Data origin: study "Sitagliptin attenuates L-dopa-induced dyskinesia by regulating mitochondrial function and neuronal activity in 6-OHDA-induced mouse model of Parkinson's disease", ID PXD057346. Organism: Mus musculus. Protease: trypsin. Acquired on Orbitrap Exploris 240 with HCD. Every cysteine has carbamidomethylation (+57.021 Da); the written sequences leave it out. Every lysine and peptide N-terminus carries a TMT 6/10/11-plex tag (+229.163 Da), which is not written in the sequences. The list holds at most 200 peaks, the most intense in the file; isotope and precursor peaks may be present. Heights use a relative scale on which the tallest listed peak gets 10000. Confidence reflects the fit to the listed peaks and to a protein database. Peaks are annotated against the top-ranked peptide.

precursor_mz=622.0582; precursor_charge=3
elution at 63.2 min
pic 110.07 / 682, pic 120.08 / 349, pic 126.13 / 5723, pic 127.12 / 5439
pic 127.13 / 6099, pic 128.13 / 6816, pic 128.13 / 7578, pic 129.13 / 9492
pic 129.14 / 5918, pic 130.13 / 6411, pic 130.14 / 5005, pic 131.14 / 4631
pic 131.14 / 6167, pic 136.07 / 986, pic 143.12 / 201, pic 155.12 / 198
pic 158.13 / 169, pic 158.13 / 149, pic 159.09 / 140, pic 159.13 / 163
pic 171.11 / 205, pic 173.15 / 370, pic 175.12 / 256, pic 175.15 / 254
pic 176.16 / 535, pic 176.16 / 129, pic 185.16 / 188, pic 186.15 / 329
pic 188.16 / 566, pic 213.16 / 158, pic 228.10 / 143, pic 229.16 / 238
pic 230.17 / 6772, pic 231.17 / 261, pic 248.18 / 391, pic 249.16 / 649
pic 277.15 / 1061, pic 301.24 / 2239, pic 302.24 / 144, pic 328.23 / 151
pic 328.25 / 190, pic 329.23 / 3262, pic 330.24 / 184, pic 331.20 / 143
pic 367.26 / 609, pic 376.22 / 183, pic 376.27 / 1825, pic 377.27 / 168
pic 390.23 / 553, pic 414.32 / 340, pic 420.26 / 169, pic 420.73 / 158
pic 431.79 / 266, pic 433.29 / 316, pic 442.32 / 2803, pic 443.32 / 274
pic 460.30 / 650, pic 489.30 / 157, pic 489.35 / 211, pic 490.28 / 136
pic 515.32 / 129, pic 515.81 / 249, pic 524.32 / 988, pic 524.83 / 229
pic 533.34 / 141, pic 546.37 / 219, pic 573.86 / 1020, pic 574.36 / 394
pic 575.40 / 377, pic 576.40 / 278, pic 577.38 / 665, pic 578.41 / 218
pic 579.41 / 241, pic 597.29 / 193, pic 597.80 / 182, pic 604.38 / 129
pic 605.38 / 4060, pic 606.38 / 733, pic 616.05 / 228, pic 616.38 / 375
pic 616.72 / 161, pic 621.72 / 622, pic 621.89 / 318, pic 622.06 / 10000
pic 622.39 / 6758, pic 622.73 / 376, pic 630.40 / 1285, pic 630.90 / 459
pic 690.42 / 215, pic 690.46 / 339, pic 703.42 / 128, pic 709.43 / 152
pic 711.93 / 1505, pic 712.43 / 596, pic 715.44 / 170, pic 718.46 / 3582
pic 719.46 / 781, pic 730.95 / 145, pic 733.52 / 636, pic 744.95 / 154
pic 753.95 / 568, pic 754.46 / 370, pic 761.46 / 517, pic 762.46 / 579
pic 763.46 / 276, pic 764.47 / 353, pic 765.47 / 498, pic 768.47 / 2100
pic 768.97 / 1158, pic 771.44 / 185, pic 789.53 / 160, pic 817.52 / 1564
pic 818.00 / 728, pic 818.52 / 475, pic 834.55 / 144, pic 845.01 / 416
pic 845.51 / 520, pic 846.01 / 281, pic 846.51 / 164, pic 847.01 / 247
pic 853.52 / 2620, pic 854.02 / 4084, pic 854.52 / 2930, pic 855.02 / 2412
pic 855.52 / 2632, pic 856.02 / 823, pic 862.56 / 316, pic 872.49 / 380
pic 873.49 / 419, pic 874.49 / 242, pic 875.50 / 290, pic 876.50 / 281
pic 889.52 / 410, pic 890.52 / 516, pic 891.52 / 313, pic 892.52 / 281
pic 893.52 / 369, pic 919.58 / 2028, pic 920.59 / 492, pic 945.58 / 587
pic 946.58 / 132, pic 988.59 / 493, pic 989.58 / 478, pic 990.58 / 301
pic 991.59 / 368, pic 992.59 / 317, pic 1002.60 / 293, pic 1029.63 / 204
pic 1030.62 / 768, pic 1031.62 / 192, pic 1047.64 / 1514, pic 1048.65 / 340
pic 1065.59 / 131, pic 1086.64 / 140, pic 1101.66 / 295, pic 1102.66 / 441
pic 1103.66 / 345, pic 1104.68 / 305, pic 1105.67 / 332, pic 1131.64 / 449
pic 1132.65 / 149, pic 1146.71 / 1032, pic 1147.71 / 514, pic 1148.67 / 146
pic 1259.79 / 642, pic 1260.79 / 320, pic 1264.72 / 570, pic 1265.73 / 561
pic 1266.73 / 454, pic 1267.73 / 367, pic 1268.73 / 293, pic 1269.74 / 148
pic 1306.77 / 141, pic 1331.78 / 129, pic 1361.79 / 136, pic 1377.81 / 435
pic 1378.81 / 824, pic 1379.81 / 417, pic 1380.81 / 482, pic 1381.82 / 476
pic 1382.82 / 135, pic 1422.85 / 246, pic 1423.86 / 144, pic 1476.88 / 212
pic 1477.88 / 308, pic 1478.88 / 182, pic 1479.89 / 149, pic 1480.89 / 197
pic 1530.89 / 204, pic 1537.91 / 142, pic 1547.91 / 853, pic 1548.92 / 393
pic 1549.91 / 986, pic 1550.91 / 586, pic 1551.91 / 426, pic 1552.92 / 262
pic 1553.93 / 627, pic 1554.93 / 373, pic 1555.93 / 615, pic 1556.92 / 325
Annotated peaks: y1+ at 376.27, y2+ at 733.52, y2++ at 367.26, y3+ at 862.56, y3++ at 431.79, y4+ at 919.58, y4++ at 460.30, y5+ at 1047.64, y5++ at 524.32, y6+ at 1146.71, y6++ at 573.86, y7+ at 1259.79, y7++ at 630.40, y8+ at 1422.85, y8++ at 711.93, y9++ at 768.47, b1+ at 329.23, b2+ at 442.32, b3+ at 605.38, b4+ at 718.46, b5+ at 817.52, b6+ at 945.58, b7+ at 1002.60, b8+ at 1131.64, b9++ at 744.95, y5-H2O+ at 1029.63, y5-NH3+ at 1030.62, y5-H2O++ at 515.32, y5-NH3++ at 515.81, y8-NH3++ at 703.42, a1+ at 301.24, a2+ at 414.32, a3+ at 577.38, a4+ at 690.46, a5+ at 789.53, prec-H2O+++ at 616.05, prec-NH3+++ at 616.38, prec+++ at 622.06, int. LV-CO at 185.16, int. LV at 213.16, int. LY-CO at 249.16, int. LY at 277.15, int. YLV at 376.22, int. LYL at 390.23, int. LYLV at 489.30, immonium Y at 136.07, tag ion at 230.17, reporter at 126.13, reporter at 127.12, reporter at 127.13, reporter at 128.13, reporter at 128.13, reporter at 129.13, reporter at 129.14, reporter at 130.13, reporter at 130.14, reporter at 131.14, reporter at 131.14, tag ion isotope at 231.17, a1+ isotope at 302.24, b1+ isotope at 330.24, y1+ isotope at 377.27, b2+ isotope at 443.32, y5++ isotope at 524.83, y6++ isotope at 574.36, b3+ isotope at 606.38, prec-NH3+++ isotope at 616.72, prec+++ isotope at 622.39, prec+++ 2nd isotope at 622.73, y7++ isotope at 630.90, y8++ isotope at 712.43, b4+ isotope at 719.46, y9++ isotope at 768.97, y4+ isotope at 920.59, b6+ isotope at 946.58, y5-NH3+ isotope at 1031.62, y5+ isotope at 1048.65, b8+ isotope at 1132.65, y6+ isotope at 1147.71, y7+ isotope at 1260.79, y8+ isotope at 1423.86
Candidates, best first:
* VLYLVQGEKK, 99%
Mods: only the fixed ones; Formula: C79[13C]12H153N16[15N]3O21; Cleavages seen: 9 of 9; Measured neutral mass: 1863.153 Da